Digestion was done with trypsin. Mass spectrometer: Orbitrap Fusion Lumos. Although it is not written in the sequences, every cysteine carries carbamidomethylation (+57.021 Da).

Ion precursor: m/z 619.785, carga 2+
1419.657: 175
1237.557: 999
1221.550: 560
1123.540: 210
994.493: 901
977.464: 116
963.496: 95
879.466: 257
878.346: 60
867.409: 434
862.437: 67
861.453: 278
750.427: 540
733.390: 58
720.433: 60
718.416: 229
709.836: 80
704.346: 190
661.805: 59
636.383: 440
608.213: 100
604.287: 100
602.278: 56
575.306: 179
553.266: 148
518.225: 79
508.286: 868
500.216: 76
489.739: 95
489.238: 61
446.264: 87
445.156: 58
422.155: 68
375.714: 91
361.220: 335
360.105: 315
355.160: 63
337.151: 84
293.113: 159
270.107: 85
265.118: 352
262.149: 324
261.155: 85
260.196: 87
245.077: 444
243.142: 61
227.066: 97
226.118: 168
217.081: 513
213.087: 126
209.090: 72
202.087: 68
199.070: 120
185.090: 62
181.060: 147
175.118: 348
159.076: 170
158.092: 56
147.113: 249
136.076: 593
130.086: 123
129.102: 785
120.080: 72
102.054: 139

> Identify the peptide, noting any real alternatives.
DEDENKFVSR, probability 0.99

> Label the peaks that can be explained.
994.49 y(8), 508.29 y(4), 750.43 y(6), 217.08 a(2), 245.08 b(2), 636.38 y(5), 175.12 y(1), 361.22 y(3), 262.15 y(2), 360.11 b(3), 861.45 y(7)-H2O, 879.47 y(7), 1123.54 y(9), 553.27 y(9)-H2O++, 102.05 E immonium, 977.46 y(8)-NH3, 227.07 b(2)-H2O, 375.71 y(6)++, 120.08 F immonium, 862.44 y(7)-NH3, 489.24 y(8)-NH3++, 878.35 b(7), 733.39 y(6)-NH3, 158.09 y(1)-NH3

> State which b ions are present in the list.
b2, b3 and b7.

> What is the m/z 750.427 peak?
m/z 750.427: y(6), the last 6 residues (NKFVSR), charge 1+.